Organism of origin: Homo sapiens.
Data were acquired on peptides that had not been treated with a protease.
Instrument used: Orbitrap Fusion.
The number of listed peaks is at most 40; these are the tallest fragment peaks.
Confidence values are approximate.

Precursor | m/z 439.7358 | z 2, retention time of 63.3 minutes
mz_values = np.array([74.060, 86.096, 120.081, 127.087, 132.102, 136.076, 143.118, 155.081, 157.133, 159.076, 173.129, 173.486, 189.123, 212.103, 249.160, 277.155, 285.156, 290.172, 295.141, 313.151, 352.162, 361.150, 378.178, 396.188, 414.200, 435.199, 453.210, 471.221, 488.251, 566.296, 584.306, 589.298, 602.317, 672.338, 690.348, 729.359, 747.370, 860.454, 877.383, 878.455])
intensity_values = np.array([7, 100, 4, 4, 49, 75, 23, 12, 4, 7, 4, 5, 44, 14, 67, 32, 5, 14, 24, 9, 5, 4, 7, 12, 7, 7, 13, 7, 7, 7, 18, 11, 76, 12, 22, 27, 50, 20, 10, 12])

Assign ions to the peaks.
132.102 → y1 +L
189.123 → y2 +G
290.172 → y3 +T
602.317 → y7
277.155 → b2 +YL
488.251 → b5 +PGG
589.298 → b6 +T
690.348 → b7 +T
747.370 → b8 +G
584.306 → y7-H2O
672.338 → b7-H2O
729.359 → b8-H2O
249.160 → a2
127.087 → int. PG-CO
155.081 → int. PG
159.076 → int. GT
212.103 → int. PGG
313.151 → int. PGGT
414.200 → int. PGGTT
471.221 → int. PGGTTG
74.060 → Imm-T
86.096 → Imm-L/I
136.076 → Imm-Y

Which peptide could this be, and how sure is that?
YLPGGTTGL 95%

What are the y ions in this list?
y1, y2, y3 and y7.

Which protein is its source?
Transcription factor E3 (TFE3, P19532), residues 282 to 290.